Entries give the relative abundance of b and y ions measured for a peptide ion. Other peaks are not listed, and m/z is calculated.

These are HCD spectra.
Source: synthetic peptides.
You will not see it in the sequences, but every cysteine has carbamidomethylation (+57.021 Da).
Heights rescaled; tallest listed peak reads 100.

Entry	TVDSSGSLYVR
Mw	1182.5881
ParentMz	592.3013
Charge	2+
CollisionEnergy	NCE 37
|| MZ || relative abundance [%] || label ||
|| 175.119 || 18 || y1 ||
|| 201.123 || 26 || b2 ||
|| 274.187 || 4 || y2 ||
|| 316.150 || 8 || b3 ||
|| 437.251 || 6 || y3 ||
|| 547.236 || 2 || b6 ||
|| 550.335 || 5 || y4 ||
|| 637.367 || 6 || y5 ||
|| 694.388 || 22 || y6 ||
|| 781.420 || 23 || y7 ||
|| 868.452 || 47 || y8 ||
|| 983.479 || 100 || y9 ||
|| 1082.548 || 2 || y10 ||
//

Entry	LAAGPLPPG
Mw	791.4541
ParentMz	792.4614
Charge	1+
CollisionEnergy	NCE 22
|| MZ || relative abundance [%] || label ||
|| 173.092 || 2 || y2 ||
|| 256.166 || 1 || b3 ||
|| 270.145 || 100 || y3 ||
|| 313.187 || 1 || b4 ||
|| 383.229 || 1 || y4 ||
|| 410.240 || 5 || b5 ||
|| 480.282 || 7 || y5 ||
|| 523.324 || 79 || b6 ||
|| 537.303 || 12 || y6 ||
|| 608.340 || 14 || y7 ||
|| 620.377 || 18 || b7 ||
|| 679.377 || 1 || y8 ||
|| 717.429 || 2 || b8 ||
//

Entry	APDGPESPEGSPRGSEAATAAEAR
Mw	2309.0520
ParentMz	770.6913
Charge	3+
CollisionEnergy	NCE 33
|| MZ || relative abundance [%] || label ||
|| 169.097 || 10 || b2 ||
|| 175.119 || 6 || y1 ||
|| 246.156 || 22 || y2 ||
|| 284.124 || 16 || b3 ||
|| 341.146 || 11 || b4 ||
|| 375.199 || 1 || y3 ||
|| 438.198 || 1 || b5 ||
|| 446.236 || 1 || y4 ||
|| 517.273 || 2 || y5 ||
|| 567.241 || 4 || b6 ||
|| 639.291 || 1 || b13^2+ ||
|| 643.826 || 9 || y13^2+ ||
|| 654.273 || 4 || b7 ||
|| 687.342 || 3 || y14^2+ ||
|| 689.358 || 2 || y7 ||
|| 715.853 || 21 || y15^2+ ||
|| 760.395 || 4 || y8 ||
|| 775.840 || 1 || b16^2+ ||
|| 780.374 || 6 || y16^2+ ||
|| 811.358 || 2 || b17^2+ ||
|| 828.900 || 100 || y17^2+ ||
|| 846.877 || 1 || b18^2+ ||
|| 872.416 || 49 || y18^2+ ||
|| 880.368 || 2 || b9 ||
|| 889.437 || 2 || y9 ||
|| 897.400 || 2 || b19^2+ ||
|| 932.919 || 1 || b20^2+ ||
|| 936.938 || 12 || y19^2+ ||
|| 976.469 || 2 || y10 ||
|| 985.464 || 39 || y20^2+ ||
|| 1013.975 || 49 || y21^2+ ||
|| 1032.959 || 1 || b22^2+ ||
|| 1033.491 || 5 || y11 ||
|| 1071.488 || 45 || y22^2+ ||
|| 1120.015 || 3 || y23^2+ ||
//

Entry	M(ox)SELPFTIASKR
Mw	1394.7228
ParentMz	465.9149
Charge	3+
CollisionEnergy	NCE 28
|| MZ || relative abundance [%] || label ||
|| 175.119 || 5 || y1 ||
|| 195.627 || 1 || y3^2+ ||
|| 231.145 || 5 || y4^2+ ||
|| 235.075 || 9 || b2 ||
|| 287.687 || 7 || y5^2+ ||
|| 303.214 || 1 || y2 ||
|| 338.211 || 7 || y6^2+ ||
|| 364.117 || 7 || b3 ||
|| 390.246 || 13 || y3 ||
|| 411.745 || 4 || y7^2+ ||
|| 460.272 || 100 || y8^2+ ||
|| 461.283 || 55 || y4 ||
|| 477.201 || 11 || b4 ||
|| 516.814 || 23 || y9^2+ ||
|| 574.254 || 5 || b5 ||
|| 574.367 || 23 || y5 ||
|| 581.335 || 8 || y10^2+ ||
|| 624.851 || 10 || y11^2+ ||
|| 675.415 || 22 || y6 ||
|| 721.323 || 3 || b6 ||
|| 822.370 || 2 || b7 ||
|| 919.536 || 10 || y8 ||
|| 1032.620 || 1 || y9 ||
//

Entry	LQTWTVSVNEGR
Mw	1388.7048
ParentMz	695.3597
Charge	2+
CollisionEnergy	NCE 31
|| MZ || relative abundance [%] || label ||
|| 175.119 || 5 || y1 ||
|| 232.140 || 9 || y2 ||
|| 242.150 || 48 || b2 ||
|| 343.198 || 18 || b3 ||
|| 361.183 || 3 || y3 ||
|| 475.226 || 11 || y4 ||
|| 529.277 || 1 || b4 ||
|| 574.294 || 10 || y5 ||
|| 630.325 || 2 || b5 ||
|| 661.326 || 57 || y6 ||
|| 760.395 || 38 || y7 ||
|| 861.442 || 75 || y8 ||
|| 1047.522 || 45 || y9 ||
|| 1148.569 || 100 || y10 ||
|| 1276.628 || 1 || y11 ||
//

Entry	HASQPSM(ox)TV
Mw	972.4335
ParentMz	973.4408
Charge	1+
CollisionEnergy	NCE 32
|| MZ || relative abundance [%] || label ||
|| 209.103 || 55 || b2 ||
|| 296.135 || 18 || b3 ||
|| 366.169 || 7 || y3 ||
|| 424.194 || 100 || b4 ||
|| 550.254 || 84 || y5 ||
|| 608.279 || 8 || b6 ||
|| 755.314 || 7 || b7 ||
|| 765.345 || 7 || y7 ||
//

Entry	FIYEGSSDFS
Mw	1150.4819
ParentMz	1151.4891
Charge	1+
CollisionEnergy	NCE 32
|| MZ || relative abundance [%] || label ||
|| 253.118 || 17 || y2 ||
|| 261.160 || 100 || b2 ||
|| 368.145 || 3 || y3 ||
|| 424.223 || 31 || b3 ||
|| 455.177 || 3 || y4 ||
|| 542.209 || 2 || y5 ||
|| 553.266 || 11 || b4 ||
|| 599.231 || 4 || y6 ||
|| 610.287 || 5 || b5 ||
|| 697.319 || 3 || b6 ||
|| 728.273 || 3 || y7 ||
|| 891.337 || 3 || y8 ||
|| 899.378 || 3 || b8 ||
//

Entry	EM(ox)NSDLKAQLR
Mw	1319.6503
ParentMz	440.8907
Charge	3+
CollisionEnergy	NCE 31
|| MZ || relative abundance [%] || label ||
|| 175.119 || 17 || y1 ||
|| 277.085 || 4 || b2 ||
|| 288.203 || 10 || y2 ||
|| 308.200 || 23 || y5^2+ ||
|| 364.742 || 50 || y6^2+ ||
|| 416.262 || 19 || y3 ||
|| 422.256 || 18 || y7^2+ ||
|| 465.772 || 34 || y8^2+ ||
|| 487.299 || 100 || y4 ||
|| 522.793 || 63 || y9^2+ ||
|| 593.187 || 2 || b5 ||
|| 596.311 || 5 || y10^2+ ||
|| 615.394 || 26 || y5 ||
|| 728.478 || 9 || y6 ||
|| 843.505 || 5 || y7 ||
|| 930.537 || 1 || y8 ||
//

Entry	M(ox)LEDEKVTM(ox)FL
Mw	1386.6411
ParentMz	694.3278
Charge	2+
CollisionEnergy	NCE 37
|| MZ || relative abundance [%] || label ||
|| 132.102 || 22 || y1 ||
|| 261.127 || 100 || b2 ||
|| 279.170 || 79 || y2 ||
|| 390.169 || 82 || b3 ||
|| 426.206 || 19 || y3 ||
|| 481.729 || 4 || b8^2+ ||
|| 527.253 || 10 || y4 ||
|| 634.239 || 18 || b5 ||
|| 754.417 || 15 || y6 ||
|| 762.334 || 12 || b6 ||
|| 861.402 || 13 || b7 ||
|| 883.459 || 13 || y7 ||
|| 962.450 || 15 || b8 ||
|| 998.486 || 17 || y8 ||
|| 1109.485 || 9 || b9 ||
|| 1127.529 || 13 || y9 ||
//